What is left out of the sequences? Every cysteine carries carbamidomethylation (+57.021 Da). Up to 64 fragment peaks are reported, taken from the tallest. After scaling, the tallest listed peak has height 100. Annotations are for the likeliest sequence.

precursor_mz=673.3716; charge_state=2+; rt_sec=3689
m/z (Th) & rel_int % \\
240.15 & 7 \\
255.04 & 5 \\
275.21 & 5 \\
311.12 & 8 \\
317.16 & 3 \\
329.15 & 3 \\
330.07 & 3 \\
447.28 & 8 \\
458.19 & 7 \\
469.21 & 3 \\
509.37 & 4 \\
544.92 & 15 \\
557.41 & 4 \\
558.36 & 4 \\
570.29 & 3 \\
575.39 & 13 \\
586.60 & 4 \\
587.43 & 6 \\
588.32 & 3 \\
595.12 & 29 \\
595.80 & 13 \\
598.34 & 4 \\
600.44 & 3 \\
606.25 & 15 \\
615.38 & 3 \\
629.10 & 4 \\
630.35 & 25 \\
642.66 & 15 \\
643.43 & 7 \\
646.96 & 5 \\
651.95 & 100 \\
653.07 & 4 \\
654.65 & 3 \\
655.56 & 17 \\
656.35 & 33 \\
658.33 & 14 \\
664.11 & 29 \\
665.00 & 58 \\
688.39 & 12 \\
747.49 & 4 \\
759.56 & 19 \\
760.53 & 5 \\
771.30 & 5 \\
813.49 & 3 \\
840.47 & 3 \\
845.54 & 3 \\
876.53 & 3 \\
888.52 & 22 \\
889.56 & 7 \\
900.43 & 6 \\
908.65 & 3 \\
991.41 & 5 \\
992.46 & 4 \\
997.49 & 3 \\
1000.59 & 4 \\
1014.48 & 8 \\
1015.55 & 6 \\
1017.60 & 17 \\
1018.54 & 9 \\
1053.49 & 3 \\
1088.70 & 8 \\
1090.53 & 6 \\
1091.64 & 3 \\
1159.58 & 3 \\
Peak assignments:
275.21	y2 +KK
447.28	y4 +TA
575.39	y5 +Q
688.39	y6 +I
759.56	y7 +A
888.52	y8 +E
1017.60	y9 +E
509.37	y9 2+
1088.70	y10 +A
544.92	y10 2+
595.80	y11 2+ +T
458.19	b4
587.43	b5 +E
658.33	b6 +A
771.30	b7 +I
557.41	y5-H2O
558.36	y5-NH3
240.15	b2-H2O
311.12	b3-H2O
1053.49	b10-H2O
630.35	a6
760.53	y7 M+1
889.56	y8 M+1
1018.54	y9 M+1
Peptide: [Carbamyl]-LTAEEAIQTAKK
Posterior probability: 90%
Other possibilities: none found
PTMs: carbamylation on the N-terminus
Error: +2.8 ppm
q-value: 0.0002
Source protein: Inosose isomerase (iolI, P42419)
Organism: Bacillus subtilis
Neutral mass: 1344.729 Da
Order not fixed by the main ion series: T9-A10

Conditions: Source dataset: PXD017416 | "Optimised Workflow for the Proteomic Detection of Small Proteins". Source organism: Bacillus subtilis subsp. subtilis str. 168. Sample details: strain: 168 trp+; material: cells; extract: Lys-C digest; method: LTQ Orbitrap Elite, CID. Peptide fragmentation: CID. Fragment tolerance: 0.5 m/z.